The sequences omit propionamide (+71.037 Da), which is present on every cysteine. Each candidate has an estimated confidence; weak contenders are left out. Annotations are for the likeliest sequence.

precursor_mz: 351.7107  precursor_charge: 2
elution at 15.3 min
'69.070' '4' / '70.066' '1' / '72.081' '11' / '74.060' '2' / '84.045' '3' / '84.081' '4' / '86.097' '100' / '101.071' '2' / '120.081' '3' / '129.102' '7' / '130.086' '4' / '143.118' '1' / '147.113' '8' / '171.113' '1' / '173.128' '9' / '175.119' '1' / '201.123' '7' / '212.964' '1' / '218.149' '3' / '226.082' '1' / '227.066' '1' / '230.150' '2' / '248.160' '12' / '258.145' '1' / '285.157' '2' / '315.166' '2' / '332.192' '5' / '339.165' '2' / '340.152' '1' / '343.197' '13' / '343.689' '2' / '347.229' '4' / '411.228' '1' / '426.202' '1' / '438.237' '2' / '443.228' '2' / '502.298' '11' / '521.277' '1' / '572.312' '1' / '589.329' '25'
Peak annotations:
m/z 147.113: y(1)
m/z 218.149: y(2)
m/z 332.192: y(3)
m/z 502.298: y(5)
m/z 589.329: y(6)
m/z 201.123: b(2)
m/z 258.145: b(3)
m/z 129.102: y(1)-H2O
m/z 130.086: y(1)-NH3
m/z 315.166: y(3)-NH3
m/z 173.128: a(2)
m/z 230.150: a(3)
m/z 343.197: precursor-NH3++
m/z 143.118: int GI-CO
m/z 171.113: int GI
m/z 285.157: int GIN
m/z 84.081: Imm-K-NH3
m/z 86.097: Imm-L/I
Matches:
1. ISGINAK (high)
Chemical formula: C30H55N9O10
Monoisotopic mass: 701.4072 Da
Matched intensity: 77%
Bond coverage: 6 of 6
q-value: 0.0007
Protein match: EH domain containing 4 (EHD4, E1BJV0)
Organism: Bos taurus
Measured neutral mass: 701.407 Da

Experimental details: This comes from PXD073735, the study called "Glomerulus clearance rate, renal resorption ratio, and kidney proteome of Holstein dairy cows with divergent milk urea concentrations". Sample: Bos taurus. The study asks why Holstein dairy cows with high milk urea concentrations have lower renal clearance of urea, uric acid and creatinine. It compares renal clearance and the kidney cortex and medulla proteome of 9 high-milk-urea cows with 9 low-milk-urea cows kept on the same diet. Conditions of this sample: strain: German Holstein; material: kidney cortex and medulla; medium: total mixed ration, 15% crude protein. Proteins were digested with trypsin. Spectra were acquired on Q Exactive HF.